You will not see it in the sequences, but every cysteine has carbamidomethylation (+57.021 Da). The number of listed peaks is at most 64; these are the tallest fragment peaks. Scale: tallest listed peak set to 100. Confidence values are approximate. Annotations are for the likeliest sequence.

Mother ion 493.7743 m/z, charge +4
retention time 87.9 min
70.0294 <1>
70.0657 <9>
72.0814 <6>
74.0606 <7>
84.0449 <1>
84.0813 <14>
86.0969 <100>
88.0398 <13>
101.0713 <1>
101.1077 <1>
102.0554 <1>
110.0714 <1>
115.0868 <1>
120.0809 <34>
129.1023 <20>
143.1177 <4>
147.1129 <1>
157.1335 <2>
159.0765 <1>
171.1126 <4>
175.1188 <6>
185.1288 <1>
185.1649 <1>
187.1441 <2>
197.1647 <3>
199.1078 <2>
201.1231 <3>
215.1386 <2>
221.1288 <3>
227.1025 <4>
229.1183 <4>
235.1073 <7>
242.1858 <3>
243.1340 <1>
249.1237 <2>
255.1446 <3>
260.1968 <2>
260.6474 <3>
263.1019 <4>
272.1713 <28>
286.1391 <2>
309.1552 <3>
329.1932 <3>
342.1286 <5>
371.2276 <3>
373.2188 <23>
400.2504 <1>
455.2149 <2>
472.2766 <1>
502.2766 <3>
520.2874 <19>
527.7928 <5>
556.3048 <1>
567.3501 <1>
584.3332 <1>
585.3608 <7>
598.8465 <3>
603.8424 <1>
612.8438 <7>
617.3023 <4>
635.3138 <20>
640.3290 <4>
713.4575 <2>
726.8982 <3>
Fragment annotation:
y1+	175.1188
y2+	272.1713
y3+	373.2188
y4+	520.2874
y4++	260.6474
y5+	635.3138
b2+	242.1858
b3+	371.2276
b4+	472.2766
b5+	585.3608
b6+	713.4575
b9++	527.7928
b10++	584.3332
b11++	612.8438
b13++	726.8982
y2-NH3+	255.1446
y4-H2O+	502.2766
y5-H2O+	617.3023
y5-H2O++	309.1552
b5-H2O+	567.3501
b11-H2O++	603.8424
a1+	101.1077
int LG-CO	143.1177
int LG	171.1126
int TL-CO	187.1441
int TP	199.1078
int DL-CO	201.1231
int TL	215.1386
int FT-CO	221.1288
int PE	227.1025
int DL	229.1183
int DF-CO	235.1073
int IE	243.1340
int FT	249.1237
int DF	263.1019
int DLG	286.1391
int PED	342.1286
int PEDL	455.2149
Imm-P	70.0657
Imm-T	74.0606
Imm-E-H2O	84.0449
Imm-K-NH3	84.0813
Imm-L/I	86.0969
Imm-D	88.0398
Imm-E	102.0554
Imm-F	120.0809
Rank 1: KIETLKPEDLGLDFTPR
Reliability: 99%
Next best: none
Mods: none
Chemical formula: C89H146N22O28
Calculated mass: 1971.0677 Da
Precursor error: +0.2 ppm
Matched intensity: 88%
Backbone bonds with an ion: 13 of 16
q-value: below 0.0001
Protein: Probable electron transfer flavoprotein subunit beta (CNAG_01870, J9VXD6)
Residues: 215-231
Precursor neutral mass: 1971.068 Da
Stretches of unproven order: K1-I2, P7-D9

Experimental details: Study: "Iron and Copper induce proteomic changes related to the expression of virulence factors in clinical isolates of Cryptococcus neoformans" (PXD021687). The sample derives from Cryptococcus neoformans VNI. The digest was prepared with trypsin. Which instrument? Q Exactive HF.